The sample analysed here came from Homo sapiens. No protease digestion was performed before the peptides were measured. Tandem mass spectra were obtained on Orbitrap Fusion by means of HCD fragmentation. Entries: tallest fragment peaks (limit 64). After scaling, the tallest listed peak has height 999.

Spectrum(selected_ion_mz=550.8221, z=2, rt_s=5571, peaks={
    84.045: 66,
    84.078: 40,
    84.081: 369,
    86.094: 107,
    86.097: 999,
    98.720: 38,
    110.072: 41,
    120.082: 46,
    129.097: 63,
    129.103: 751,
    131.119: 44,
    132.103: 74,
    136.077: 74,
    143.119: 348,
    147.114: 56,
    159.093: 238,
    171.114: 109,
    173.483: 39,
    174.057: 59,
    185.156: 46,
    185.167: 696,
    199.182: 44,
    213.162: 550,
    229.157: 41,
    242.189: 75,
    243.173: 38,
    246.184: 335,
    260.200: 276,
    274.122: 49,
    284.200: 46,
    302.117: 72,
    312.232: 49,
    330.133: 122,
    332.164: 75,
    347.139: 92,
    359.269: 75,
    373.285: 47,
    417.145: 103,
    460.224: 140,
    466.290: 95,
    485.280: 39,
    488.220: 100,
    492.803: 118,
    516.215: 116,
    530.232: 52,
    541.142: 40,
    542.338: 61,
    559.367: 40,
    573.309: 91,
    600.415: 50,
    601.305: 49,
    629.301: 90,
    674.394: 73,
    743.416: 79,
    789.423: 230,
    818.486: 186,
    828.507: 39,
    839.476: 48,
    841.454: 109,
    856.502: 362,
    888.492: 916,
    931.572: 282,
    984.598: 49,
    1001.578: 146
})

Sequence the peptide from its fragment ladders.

The 2+ precursor ion, m/z 550.8221, has neutral mass 1099.630 Da.

The y ions, taken from the C-terminus, build up from water plus a proton (19.018):
y1 132.103: +113.085 = L/I
y2 260.200: +128.097 = K
y3 373.285: +113.085 = L/I
y4 559.367: +186.082 = W
y5 674.394: +115.027 = D
y6 789.423: +115.029 = D
y7 888.492: +99.069 = V
y8 1001.578: +113.086 = L/I
Mass difference, last y ion to MH+: 99.06 = V

Beginning at a proton (1.007), read the b ions from the N-terminus:
b2 213.162: +212.155 = tentatively L/I + V, order unknown
b3 312.232: +99.070 = V
b(n) 841.454: +529.222 = a gap of unknown composition
Taking water and the last b ion from MH+ leaves 241.17 = tentatively K + L/I, order unknown

VLVDDWIKL matches; calculated mass 1099.628 Da. These steps cannot tell L from I.

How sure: near certain, 99%
Fragment ions: imm(K-NH3) at 84.081 | imm(L/I) at 86.097 | y1 at 132.103 | imm(W) at 159.093 | a2 at 185.167 | b2 at 213.162 | y2-H2O at 242.189 | y2-NH3 at 243.173 | y2 at 260.200 | int. DW-CO at 274.122 | int. DW at 302.117 | b3 at 312.232 | int. VDD at 330.133 | y3 at 373.285 | int. DDW at 417.145 | b8 2+ at 485.280 | int. VDDW at 516.215 | int. DDWI at 530.232 | y4-NH3 at 542.338 | y4 at 559.367 | y5 at 674.394 | y6 at 789.423 | b7 at 841.454 | y7 at 888.492 | y8 at 1001.578